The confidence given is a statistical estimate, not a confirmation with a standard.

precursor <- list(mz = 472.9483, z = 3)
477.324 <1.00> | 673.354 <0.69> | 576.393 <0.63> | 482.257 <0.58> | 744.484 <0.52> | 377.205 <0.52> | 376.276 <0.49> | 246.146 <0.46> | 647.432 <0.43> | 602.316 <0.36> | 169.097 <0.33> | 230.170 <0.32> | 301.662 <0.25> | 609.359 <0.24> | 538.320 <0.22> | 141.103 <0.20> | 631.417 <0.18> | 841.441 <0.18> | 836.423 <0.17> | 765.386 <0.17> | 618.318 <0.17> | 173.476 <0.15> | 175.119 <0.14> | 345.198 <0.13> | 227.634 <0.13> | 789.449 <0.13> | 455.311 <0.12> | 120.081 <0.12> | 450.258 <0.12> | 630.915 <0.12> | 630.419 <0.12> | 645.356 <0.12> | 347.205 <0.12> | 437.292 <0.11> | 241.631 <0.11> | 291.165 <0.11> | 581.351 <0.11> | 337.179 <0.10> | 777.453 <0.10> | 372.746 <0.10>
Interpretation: (tmt)-M(ox)PQAPAVTK(tmt)
Probability: 0.99
Modified residues: a TMT 6/10/11-plex tag on the N-terminus, oxidation on M1 and a TMT 6/10/11-plex tag on K9 | Molecular formula: C57[13C]8H111N13[15N]2O17S | Calculated mass: 1415.8212 Da | Mass error: +1.3 ppm | Explained intensity: 61% | Bonds covered: 7 of 8 | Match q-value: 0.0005
Fragment ions: y1 (376.276), y2 (477.324), y3 (576.393), y4 (647.432), y5 (744.484), y5^2+ (372.746), b1 (377.205), b3 (602.316), b4 (673.354), b6 (841.441), b3-CH4SO (538.320), b4-CH4SO (609.359), a4 (645.356), internal AP-CO (141.103), internal AP (169.097), whole tag (230.170)

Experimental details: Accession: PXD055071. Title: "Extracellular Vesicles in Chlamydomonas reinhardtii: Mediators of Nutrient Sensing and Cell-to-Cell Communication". Sample species: Chlamydomonas reinhardtii. Experimental condition: material: extracellular vesicles from culture medium. Protein digestion was performed with trypsin. The instrument was Orbitrap Fusion, and the fragmentation method was HCD.